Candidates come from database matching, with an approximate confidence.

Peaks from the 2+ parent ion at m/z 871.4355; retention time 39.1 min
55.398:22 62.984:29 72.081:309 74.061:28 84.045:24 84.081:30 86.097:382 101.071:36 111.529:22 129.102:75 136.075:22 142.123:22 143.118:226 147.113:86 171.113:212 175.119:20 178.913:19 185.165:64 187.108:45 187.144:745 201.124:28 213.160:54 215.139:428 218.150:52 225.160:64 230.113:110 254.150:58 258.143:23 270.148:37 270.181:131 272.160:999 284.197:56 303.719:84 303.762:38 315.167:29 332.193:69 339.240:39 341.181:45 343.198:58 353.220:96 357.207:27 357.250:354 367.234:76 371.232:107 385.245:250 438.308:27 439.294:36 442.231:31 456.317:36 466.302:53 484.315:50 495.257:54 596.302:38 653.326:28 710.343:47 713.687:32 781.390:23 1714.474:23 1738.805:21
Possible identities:
#1 TIGIVSTSSDAGGTYNAK [99%]
Molecular formula: C73H120N20O29
Monoisotopic mass: 1740.8530 Da
Neutral mass: 1740.856 Da
Order not shown by the fragments: T1-I2, S6-D10
Peaks accounted for: 72.081 (imm(V)), 74.061 (a1), 84.081 (imm(K-NH3)), 86.097 (imm(L/I)), 129.102 (y1-H2O), 136.075 (imm(Y)), 143.118 (int IG-CO), 147.113 (y1), 171.113 (int IG), 185.165 (int IV-CO), 187.108 (int VS), 187.144 (a2), 201.124 (y2-NH3), 213.160 (int IV), 215.139 (b2), 218.150 (y2), 254.150 (b3-H2O), 270.181 (int GIV), 272.160 (b3), 284.197 (int IGI), 315.167 (y3-NH3), 332.193 (y3), 357.250 (a4), 367.234 (b4-H2O), 385.245 (b4), 456.317 (a5), 466.302 (b5-H2O), 484.315 (b5), 495.257 (y4), 596.302 (y5), 653.326 (y6), 710.343 (y7), 781.390 (y8)

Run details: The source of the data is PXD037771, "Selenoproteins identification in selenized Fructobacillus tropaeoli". The sample comes from Fructobacillus tropaeoli. The study examines how the lactic acid bacterium Fructobacillus tropaeoli CRL 2034 makes selenoproteins. Cells were grown with 0 or 5 ppm selenium, and their cell-free extracts were separated by size-exclusion chromatography with selenium detection by ICP-MS. The main selenium peak was then digested and analysed by shotgun proteomics. Recorded for this sample: strain: CRL 2034; material: cell-free extract; medium: MRSf; time: 24 h growth; extract: size-exclusion chromatography selenium peak fraction, trypsin digest. Proteins were cut into peptides with trypsin. Fragmentation: HCD; instrument: Q Exactive HF.